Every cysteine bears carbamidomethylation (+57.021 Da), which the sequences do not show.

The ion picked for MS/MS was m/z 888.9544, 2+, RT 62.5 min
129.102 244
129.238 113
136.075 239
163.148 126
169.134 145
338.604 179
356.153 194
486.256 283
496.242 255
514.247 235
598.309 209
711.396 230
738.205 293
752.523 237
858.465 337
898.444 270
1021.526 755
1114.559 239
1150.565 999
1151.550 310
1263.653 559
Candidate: EGLDVLEYFISAHGAR
Confidence: 0.90
Alternatives: n/a
Molecular formula: C80H121N21O25
Theoretical neutral mass: 1775.8842 Da
Precursor mass error: +5.6 ppm
Explained intensity: 64%
Bonds covered: 6 of 15
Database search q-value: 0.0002
Protein match: DNA-directed RNA polymerase subunit beta' (rpoC, B0MHE6)
Protein positions: 754-769
Ions assigned: 136.08 (Y immonium) | 486.26 (a5+) | 496.24 (b5-H2O+) | 514.25 (b5+) | 598.31 (y6+) | 711.40 (y7+) | 858.47 (y8+) | 1021.53 (y9+) | 1150.57 (y10+) | 1263.65 (y11+)

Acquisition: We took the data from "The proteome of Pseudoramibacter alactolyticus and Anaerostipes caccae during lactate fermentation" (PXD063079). Species in the dataset: Anaerostipes caccae and Pseudoramibacter alactolyticus. Experimental condition: material: cells; time: mid-exponential phase. The peptides result from digestion with trypsin. The mass spectrometer used was Q Exactive, with HCD as the fragmentation method.